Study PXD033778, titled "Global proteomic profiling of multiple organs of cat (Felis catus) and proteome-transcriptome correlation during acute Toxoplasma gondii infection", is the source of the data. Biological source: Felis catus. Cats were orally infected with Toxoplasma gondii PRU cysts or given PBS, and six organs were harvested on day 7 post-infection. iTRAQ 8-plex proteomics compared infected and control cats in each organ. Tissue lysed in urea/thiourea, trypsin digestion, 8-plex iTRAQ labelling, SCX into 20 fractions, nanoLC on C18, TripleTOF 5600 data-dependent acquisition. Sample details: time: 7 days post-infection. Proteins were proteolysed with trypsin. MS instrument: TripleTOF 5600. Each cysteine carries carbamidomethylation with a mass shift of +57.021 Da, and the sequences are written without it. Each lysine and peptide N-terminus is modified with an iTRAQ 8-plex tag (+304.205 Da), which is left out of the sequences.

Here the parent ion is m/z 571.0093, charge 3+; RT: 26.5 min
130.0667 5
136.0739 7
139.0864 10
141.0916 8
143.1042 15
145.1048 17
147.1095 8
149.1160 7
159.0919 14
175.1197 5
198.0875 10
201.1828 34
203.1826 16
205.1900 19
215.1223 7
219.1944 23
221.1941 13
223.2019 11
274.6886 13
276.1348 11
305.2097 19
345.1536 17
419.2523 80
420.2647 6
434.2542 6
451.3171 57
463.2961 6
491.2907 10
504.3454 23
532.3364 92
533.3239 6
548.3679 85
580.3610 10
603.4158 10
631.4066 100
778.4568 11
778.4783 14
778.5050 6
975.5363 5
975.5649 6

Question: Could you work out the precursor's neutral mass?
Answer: Result 1710.006 Da; calc: (m/z − 1.00728) × 3.

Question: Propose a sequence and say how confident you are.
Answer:
* NIVFQSAVPK [high, 90%]

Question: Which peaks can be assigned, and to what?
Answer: 274.6886: y2++ | 276.1348: int FQ | 305.2097: intact tag | 419.2523: b1+ | 451.3171: y1+ | 504.3454: a2+ | 532.3364: b2+ | 548.3679: y2+ | 603.4158: a3+ | 631.4066: b3+ | 778.4783: b4+ | 975.5649: b6-H2O+

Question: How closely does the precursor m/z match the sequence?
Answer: That is an error of -13.4 ppm, since the calculated m/z is 571.0169.

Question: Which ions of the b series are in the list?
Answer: b1, b2, b3 and b4.

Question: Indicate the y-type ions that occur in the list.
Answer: y1 and y2.